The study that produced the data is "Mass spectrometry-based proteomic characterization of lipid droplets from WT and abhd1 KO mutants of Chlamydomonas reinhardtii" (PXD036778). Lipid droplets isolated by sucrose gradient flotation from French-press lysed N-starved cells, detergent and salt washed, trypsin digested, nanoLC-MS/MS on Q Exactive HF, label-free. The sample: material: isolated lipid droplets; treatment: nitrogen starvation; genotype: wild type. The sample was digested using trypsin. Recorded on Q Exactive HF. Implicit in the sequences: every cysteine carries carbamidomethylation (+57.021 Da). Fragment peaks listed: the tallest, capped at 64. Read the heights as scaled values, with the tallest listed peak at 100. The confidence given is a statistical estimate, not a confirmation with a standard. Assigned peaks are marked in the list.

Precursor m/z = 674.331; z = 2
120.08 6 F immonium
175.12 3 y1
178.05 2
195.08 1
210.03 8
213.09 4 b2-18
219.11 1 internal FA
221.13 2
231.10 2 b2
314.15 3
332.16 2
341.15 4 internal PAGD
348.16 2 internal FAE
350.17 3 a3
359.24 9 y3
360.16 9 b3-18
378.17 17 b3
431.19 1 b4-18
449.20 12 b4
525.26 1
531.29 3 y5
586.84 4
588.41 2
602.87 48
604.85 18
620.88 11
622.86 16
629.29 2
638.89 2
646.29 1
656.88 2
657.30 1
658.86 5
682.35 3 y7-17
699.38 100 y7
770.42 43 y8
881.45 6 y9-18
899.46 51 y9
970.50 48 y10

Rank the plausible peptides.
[+42.0106]-STFAEAPAGDLAR (prob. 99%)

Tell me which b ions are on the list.
b2, b3 and b4.

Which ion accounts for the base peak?
The peak at m/z 699.38 is y7: the last 7 residues (PAGDLAR), charge 1+.

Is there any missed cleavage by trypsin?
No site was missed.